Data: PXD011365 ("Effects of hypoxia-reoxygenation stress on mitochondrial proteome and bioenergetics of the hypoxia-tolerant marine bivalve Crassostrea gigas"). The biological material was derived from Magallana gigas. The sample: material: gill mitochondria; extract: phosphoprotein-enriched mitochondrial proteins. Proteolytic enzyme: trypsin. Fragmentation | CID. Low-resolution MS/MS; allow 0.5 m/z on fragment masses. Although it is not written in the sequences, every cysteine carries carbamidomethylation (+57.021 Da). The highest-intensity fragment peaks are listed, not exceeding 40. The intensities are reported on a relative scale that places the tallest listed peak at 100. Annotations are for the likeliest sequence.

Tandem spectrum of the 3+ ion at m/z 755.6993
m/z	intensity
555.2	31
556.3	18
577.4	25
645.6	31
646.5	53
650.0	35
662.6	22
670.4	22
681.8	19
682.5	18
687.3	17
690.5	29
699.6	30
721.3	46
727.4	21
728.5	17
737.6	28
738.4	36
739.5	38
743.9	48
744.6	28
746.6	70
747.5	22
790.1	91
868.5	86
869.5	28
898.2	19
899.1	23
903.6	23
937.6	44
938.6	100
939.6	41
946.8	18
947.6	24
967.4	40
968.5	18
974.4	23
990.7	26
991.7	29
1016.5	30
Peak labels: 721.3 y6, 868.5 y7 +F, 967.4 y8 +V, 646.5 y11(2+) +PNI, 681.8 y12(2+) +A, 739.5 y13(2+) +D, 790.1 y14(2+) +T, 946.8 y17(2+) +SNL, 687.3 b7, 974.4 b10 +TDA, 650.0 b13(2+) +PNI, 699.6 b14(2+) +V, 1016.5 b19(2+), 670.4 b7-NH3, 690.5 b14-H2O(2+), 903.6 y16(2+) or b9, 869.5 y7 13C, 968.5 y8 13C
Proposed peptides:
- GSEVSNLTDAPNIVFNQNMSK [90%]
Mods: none; Molecular formula: C95H153N27O35S; Explained intensity: 47%; Protein match: Uncharacterized protein (A0A8W8HN48); Residues: 542-562; Species: Magallana gigas; Residues the ladder does not order: G1-V4, S5-L7, P11-I13, N16-M19, S20-K21